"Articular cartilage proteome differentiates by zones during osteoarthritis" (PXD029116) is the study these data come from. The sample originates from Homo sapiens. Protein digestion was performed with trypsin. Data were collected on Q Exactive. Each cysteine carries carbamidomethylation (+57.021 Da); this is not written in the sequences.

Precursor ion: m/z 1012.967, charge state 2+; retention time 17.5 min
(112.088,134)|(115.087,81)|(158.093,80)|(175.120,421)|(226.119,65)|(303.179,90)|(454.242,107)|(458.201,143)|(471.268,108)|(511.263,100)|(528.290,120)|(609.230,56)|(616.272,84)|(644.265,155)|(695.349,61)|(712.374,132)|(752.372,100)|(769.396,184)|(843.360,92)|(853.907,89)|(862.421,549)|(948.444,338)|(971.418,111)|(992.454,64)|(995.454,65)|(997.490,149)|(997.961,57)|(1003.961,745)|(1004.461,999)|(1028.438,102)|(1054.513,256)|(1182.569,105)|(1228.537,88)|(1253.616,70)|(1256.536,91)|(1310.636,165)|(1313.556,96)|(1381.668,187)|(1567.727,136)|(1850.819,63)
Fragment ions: {"112.09": "immonium R-NH3", "158.09": "y1-NH3", "175.12": "y1", "226.12": "internal GPA", "303.18": "y3", "454.24": "y5-NH3", "458.20": "b4", "471.27": "y5", "511.26": "y6-NH3", "528.29": "y6", "616.27": "a6", "644.27": "b6", "695.35": "y8-NH3", "712.37": "y8", "752.37": "y9-NH3", "769.40": "y9", "843.36": "b9", "853.91": "y19-NH3++", "862.42": "y19++", "948.44": "y21++", "971.42": "b10", "997.49": "y11", "1003.96": "p-H2O++", "1004.46": "p-NH3++", "1028.44": "b11", "1054.51": "y12", "1182.57": "y13", "1228.54": "a13", "1253.62": "y14", "1256.54": "b13", "1310.64": "y15", "1313.56": "b14", "1381.67": "y16", "1567.73": "y18", "1850.82": "b21"}
Interpretation: Q(+0.98)GDRGEAGAQGPMGPSGPAGAR
Posterior probability: 0.98
Molecular formula: C80H129N29O31S; Monoisotopic mass: 2023.9130 Da; Matched intensity: 95%; Source protein: Collagen alpha-1(II) chain (COL2A1, P02458); Protein positions: 1085-1106; Protein's organism: Homo sapiens; Order not shown by the fragments: G2-D3, G5-E6, P12-M13, P15-S16, P18-A19, G20-A21